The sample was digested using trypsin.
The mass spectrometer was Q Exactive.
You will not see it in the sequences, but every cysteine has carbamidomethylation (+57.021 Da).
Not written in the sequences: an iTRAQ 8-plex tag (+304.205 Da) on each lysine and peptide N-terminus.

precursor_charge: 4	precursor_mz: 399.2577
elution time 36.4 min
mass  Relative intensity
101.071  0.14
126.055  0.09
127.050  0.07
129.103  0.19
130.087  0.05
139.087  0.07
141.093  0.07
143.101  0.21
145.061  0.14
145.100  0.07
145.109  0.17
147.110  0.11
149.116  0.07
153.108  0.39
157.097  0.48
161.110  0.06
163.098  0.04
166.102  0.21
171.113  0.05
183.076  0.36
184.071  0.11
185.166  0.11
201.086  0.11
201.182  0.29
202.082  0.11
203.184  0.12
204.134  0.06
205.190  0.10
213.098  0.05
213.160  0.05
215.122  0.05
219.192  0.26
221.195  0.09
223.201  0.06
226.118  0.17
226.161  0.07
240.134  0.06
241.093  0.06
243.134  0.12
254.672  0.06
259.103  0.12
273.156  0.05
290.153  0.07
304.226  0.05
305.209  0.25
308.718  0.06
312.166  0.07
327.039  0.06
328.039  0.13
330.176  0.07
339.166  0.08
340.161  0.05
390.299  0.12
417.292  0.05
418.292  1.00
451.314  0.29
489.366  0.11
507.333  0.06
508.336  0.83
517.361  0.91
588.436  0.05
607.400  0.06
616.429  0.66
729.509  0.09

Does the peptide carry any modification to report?
Nope.

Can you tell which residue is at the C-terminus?
The residue is lysine (K).

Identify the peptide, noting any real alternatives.
LVVLGSGGVGK
P(correct): 0.99

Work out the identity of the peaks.
418.292 b1, 517.361 b2, 508.336 y2, 616.429 b3, 157.097 int(GV), 451.314 y1, 305.209 cleaved tag, 129.103 int(GV-CO), 145.061 int(GS), 390.299 a1, 259.103 int(GSGG), 184.071 int(GSG-H2O), 489.366 a2, 202.082 int(GSG), 729.509 b4, 127.050 int(GS-H2O), 226.161 y1(2+), 607.400 y3, 254.672 y2(2+), 171.113 int(LG), 213.160 int(VL), 588.436 a3